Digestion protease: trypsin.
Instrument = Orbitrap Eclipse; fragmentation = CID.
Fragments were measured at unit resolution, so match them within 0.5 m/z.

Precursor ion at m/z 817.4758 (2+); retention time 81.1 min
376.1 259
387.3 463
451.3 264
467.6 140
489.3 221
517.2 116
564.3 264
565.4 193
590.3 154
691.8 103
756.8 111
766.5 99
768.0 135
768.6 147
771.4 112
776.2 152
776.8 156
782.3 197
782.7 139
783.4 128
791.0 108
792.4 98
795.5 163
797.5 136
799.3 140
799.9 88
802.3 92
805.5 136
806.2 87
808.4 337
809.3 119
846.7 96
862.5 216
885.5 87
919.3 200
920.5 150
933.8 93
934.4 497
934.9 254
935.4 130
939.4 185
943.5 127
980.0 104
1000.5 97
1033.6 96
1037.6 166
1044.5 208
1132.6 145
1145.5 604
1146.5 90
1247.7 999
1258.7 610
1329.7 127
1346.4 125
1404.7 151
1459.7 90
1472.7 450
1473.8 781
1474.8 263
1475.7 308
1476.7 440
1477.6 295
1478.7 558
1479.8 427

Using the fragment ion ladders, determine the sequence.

The 2+ precursor at m/z 817.4758 corresponds to a neutral mass of 1632.937 Da.

y ladder as read from the C-terminus, with water plus a proton (19.018) as the base:
y 387.3: +368.3 = a gap, not read here
y 943.5: +556.2 = a gap, not read here
y 1044.5: +101.0 = T
y 1145.5: +101.0 = T
y 1258.7: +113.2 = L/I
Interval from the last y ion to the full peptide (MH+): 375.2 = A with the terminal +304.21

We read the b series from the N-terminus, starting from a proton (1.007):
b1 376.1: +375.1 = A with the terminal +304.21
b2 489.3: +113.2 = L/I
b3 590.3: +101.0 = T
b 934.4: +344.1 = a gap, not read here
b 1033.6: +99.2 = V
b 1132.6: +99.0 = V
b 1247.7: +115.1 = D
b 1459.7: +212.0 = a gap, perhaps D + P, or L/I + V
From the final b ion to the full peptide (MH+, water subtracted): 156.2 = R

From b 934.4, y 943.5 and the neutral mass: 242.9 = a gap, perhaps D + Q, or E + N, or G + W, or R + S

These steps get as far as [+304.2071]-ALTT[242.9 Da]VVD[212.0 Da]R, leaving the gaps open. Any L could be I.

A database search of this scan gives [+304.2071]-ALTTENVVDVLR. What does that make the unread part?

242.9 = EN (calculated 243.086)
212.0 = VL (calculated 212.152)
Peptide mass: 1632.937 Da (calculated).

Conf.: 99%
Peak annotations: 1247.7 (b9), 1258.7 (y11), 1145.5 (y10), 934.4 (b6), 387.3 (y3), 808.4 (precursor-H2O(2+)), 376.1 (b1), 489.3 (b2), 1044.5 (y9), 590.3 (b3), 1132.6 (b8), 797.5 (y7-NH3), 1329.7 (b10-NH3), 943.5 (y8), 792.4 (a5), 1033.6 (b7), 1146.5 (y10 M+1), 1459.7 (b11)